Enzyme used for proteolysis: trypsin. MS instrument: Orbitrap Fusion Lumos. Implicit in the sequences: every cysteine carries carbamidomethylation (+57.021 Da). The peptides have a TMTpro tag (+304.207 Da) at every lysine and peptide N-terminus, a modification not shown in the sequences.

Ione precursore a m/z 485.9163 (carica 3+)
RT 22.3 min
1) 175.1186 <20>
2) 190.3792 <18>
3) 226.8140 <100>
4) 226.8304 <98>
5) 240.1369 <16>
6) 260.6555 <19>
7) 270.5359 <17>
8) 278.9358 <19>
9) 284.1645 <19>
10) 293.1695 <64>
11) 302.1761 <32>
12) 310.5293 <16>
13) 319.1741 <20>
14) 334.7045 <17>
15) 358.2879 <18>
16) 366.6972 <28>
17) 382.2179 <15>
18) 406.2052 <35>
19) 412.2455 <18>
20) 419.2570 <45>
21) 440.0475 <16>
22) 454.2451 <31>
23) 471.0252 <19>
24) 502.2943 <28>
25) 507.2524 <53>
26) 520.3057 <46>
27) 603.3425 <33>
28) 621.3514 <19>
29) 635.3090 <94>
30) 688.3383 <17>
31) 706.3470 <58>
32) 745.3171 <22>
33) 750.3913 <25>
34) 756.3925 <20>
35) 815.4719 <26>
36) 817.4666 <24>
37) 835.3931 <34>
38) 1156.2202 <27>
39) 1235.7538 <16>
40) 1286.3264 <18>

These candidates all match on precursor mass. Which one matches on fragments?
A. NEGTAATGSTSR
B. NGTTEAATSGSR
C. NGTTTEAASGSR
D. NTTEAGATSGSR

Which one? D, NTTEAGATSGSR. Ion types: b and y; matched: 3 for A, 5 for B, 4 for C and 11 for D.

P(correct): 99%
Fragment matches: 635.3090 is y7, 706.3470 is y8, 507.2524 is y5, 520.3057 is b2, 419.2570 is b1, 406.2052 is y4, 835.3931 is y9, 603.3425 is b3-H2O, 502.2943 is b2-H2O, 750.3913 is b4, 175.1186 is y1, 319.1741 is y3, 621.3514 is b3, 688.3383 is y8-H2O